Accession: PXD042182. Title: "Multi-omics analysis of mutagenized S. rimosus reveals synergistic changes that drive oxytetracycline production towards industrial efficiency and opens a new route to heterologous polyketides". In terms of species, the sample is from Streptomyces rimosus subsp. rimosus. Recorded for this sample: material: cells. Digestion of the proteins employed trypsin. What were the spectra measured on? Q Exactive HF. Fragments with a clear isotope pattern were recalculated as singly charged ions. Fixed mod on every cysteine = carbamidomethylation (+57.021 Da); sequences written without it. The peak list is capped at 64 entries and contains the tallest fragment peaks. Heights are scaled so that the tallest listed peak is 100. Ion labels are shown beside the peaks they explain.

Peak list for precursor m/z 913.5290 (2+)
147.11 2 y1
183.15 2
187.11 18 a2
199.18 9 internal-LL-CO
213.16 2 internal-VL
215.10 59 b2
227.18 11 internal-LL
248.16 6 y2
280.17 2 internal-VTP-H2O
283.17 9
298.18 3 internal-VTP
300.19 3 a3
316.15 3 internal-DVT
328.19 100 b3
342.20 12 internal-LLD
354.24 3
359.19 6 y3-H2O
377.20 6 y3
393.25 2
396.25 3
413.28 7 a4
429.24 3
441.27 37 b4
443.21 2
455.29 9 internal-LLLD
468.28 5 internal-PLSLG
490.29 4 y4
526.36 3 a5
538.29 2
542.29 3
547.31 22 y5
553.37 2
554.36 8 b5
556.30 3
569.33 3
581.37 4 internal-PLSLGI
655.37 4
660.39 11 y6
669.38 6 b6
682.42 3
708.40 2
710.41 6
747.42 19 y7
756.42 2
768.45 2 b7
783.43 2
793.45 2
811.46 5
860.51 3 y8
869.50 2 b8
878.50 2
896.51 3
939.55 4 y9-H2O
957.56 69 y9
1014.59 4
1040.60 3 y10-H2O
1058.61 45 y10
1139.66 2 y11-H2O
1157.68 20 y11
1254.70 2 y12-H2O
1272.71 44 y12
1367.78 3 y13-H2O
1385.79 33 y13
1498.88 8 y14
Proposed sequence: DVLLLDVTPLSLGIETK (almost certain, 99%)
Mass error: -0.8 ppm | Explained intensity: 90% | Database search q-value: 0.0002 | Observed mass: 1825.043 Da | Residues the ladder does not order: D1-V2